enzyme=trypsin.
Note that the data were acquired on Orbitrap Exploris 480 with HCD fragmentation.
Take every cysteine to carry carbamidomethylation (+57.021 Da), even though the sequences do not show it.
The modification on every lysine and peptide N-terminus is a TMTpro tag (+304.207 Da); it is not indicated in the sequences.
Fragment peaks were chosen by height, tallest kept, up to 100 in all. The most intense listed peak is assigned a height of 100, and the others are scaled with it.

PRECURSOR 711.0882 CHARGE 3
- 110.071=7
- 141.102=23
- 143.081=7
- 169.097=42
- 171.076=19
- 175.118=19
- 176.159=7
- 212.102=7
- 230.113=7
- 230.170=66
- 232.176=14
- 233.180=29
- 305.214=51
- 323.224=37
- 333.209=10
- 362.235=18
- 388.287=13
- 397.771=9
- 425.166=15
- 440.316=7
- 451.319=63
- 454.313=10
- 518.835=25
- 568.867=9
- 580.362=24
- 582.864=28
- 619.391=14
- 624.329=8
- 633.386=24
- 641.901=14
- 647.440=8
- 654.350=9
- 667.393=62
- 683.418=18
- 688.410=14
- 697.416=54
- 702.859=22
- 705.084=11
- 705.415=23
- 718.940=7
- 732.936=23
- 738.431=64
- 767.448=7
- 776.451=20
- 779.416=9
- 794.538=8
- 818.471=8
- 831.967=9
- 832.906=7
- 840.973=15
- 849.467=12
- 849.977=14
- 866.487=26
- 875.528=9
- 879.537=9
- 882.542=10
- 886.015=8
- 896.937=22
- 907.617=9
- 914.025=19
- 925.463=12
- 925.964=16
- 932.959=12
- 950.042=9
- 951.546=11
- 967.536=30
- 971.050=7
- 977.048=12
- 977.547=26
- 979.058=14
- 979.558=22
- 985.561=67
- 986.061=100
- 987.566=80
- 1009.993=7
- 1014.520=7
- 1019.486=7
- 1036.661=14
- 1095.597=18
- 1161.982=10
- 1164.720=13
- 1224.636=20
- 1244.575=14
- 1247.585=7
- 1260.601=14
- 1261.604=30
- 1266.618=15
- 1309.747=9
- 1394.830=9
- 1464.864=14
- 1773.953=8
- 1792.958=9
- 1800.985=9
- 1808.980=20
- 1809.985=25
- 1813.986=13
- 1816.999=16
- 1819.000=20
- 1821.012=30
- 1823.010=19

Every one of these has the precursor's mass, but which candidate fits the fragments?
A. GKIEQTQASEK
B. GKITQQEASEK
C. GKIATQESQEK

It is A, GKIEQTQASEK.

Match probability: 99%
Ion assignments:
738.431,y4+
451.319,y1+
667.393,y3+
697.416,b7++
305.214,cleaved tag
967.536,y6+
582.864,b5++
866.487,y5+
518.835,b4++
580.362,y2+
633.386,b6++
705.415,parent-NH3+++
732.936,b8++
1224.636,y8+
776.451,b9++
1095.597,y7+
362.235,b1+
840.973,b10++
1036.661,b4+
1464.864,b8+
688.410,b7-H2O++
1164.720,b5+
849.467,y5-NH3+
705.084,parent-H2O+++
454.313,b3++
907.617,b3+
397.771,b2++
831.967,b10-H2O++
794.538,b2+
767.448,b9-H2O++